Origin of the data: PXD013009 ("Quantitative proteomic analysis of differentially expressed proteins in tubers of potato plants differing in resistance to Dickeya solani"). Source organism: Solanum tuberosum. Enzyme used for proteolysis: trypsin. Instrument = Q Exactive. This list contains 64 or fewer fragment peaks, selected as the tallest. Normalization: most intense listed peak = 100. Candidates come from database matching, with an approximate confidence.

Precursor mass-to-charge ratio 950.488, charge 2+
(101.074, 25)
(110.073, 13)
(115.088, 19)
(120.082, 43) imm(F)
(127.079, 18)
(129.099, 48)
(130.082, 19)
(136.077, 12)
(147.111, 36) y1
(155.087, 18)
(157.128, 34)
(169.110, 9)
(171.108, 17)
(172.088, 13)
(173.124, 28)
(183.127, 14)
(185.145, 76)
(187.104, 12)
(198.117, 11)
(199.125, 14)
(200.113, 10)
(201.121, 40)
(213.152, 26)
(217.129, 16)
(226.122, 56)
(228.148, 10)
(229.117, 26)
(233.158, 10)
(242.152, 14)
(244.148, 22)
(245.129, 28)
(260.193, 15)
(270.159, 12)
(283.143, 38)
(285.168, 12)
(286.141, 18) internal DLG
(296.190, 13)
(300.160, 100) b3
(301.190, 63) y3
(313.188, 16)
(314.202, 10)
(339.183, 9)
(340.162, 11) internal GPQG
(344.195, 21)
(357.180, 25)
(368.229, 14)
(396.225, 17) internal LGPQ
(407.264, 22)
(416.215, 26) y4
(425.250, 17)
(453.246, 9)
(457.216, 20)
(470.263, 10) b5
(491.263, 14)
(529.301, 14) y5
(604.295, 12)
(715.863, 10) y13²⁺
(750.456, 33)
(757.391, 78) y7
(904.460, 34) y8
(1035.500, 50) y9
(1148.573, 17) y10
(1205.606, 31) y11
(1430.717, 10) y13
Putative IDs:
* ALDLGPQGIMFPMIDGPK | 99%
Calculated monoisotopic mass: 1898.9634 Da; Backbone bonds with an ion: 11 of 17; Residues the ladder does not order: A1-D3, L4-G5, P6-Q7, P12-M13, G16-P17